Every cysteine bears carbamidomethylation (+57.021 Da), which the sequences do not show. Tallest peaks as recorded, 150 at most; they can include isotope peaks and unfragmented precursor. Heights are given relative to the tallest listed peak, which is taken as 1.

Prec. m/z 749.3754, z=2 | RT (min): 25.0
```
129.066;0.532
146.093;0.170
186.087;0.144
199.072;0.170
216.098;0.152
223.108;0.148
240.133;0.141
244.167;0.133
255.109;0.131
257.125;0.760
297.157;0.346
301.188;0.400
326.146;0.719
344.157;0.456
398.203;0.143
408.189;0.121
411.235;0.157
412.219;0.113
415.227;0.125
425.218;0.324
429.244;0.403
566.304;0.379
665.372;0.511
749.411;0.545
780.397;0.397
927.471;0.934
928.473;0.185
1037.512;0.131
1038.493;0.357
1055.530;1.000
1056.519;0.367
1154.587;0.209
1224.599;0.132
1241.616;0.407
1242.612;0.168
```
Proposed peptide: AGQSVQFDVHQGPK
Match probability: 0.99
Modified residues: none | Formula: C65H100N20O21 | Precursor mass error: -0.6 ppm | Matched intensity: 79% | Cleavages seen: 11 of 13 | Organism: Escherichia coli
Assignments: y2 244.167, y3 301.188, y4 429.244, y5 566.304, y6 665.372, y7 780.397, y8 927.471, y9 1055.530, y10 1154.587, y11 1241.616, b2 129.066, b3 257.125, b4 344.157, y4-H2O 411.235, y4-NH3 412.219, y9-H2O 1037.512, y9-NH3 1038.493, y11-NH3 1224.599, b4-H2O 326.146, b5-H2O 425.218, GQ internal 186.087, QS internal 216.098, y8 M+1 928.473, y11 M+1 1242.612

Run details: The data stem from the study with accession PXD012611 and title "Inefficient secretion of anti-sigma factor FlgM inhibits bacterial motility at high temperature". Taxonomy: Escherichia coli. Protease: trypsin. Instrument = Q Exactive.